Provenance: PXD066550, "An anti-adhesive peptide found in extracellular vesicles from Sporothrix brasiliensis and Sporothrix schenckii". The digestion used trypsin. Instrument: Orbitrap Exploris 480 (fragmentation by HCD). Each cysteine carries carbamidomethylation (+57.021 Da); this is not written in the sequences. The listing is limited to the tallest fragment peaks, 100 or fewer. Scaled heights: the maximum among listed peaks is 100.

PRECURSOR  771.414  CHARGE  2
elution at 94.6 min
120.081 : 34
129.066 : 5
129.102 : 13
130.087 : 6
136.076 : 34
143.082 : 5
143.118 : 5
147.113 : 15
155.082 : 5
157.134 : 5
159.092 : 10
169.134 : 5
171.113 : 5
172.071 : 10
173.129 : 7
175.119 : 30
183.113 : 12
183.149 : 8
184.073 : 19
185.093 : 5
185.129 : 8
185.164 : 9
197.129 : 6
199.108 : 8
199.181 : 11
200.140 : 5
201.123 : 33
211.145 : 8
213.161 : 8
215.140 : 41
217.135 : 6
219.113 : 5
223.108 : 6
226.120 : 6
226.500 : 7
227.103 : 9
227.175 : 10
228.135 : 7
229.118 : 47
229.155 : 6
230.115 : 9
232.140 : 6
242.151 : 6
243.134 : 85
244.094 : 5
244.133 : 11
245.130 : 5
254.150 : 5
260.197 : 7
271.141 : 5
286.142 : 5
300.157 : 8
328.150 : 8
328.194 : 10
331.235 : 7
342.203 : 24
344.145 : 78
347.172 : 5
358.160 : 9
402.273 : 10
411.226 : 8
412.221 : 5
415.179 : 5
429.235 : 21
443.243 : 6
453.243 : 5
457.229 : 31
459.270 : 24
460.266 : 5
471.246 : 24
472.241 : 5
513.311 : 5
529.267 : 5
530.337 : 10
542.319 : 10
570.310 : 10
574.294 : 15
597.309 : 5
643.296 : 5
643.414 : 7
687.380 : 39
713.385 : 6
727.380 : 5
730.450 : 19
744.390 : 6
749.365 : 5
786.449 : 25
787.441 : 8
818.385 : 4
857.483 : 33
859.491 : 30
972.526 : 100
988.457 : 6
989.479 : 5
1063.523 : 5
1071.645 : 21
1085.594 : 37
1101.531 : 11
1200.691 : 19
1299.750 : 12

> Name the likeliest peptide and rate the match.
LDDLIDAVLDAAAAR
Confidence: 0.99

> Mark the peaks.
175.12: y1; 201.12: a2; 229.12: b2; 286.14: DAV internal; 300.16: IDA internal; 342.20: DLI internal; 344.15: b3; 429.24: a4; 457.23: b4; 459.27: y5; 542.32: a5; 570.31: b5; 574.29: y6; 687.38: y7; 786.45: y8; 857.48: y9; 1085.59: y11

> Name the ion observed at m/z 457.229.
What appears at m/z 457.229 is b4, namely the first 4 residues (LDDL), charge 1+.

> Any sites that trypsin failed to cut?
Missed sites: 0.

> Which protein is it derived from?
Sla2 Src-like adaptor 2 (SLA2, A0ABP0BEH9, Sporothrix eucalyptigena), residues 629 to 643.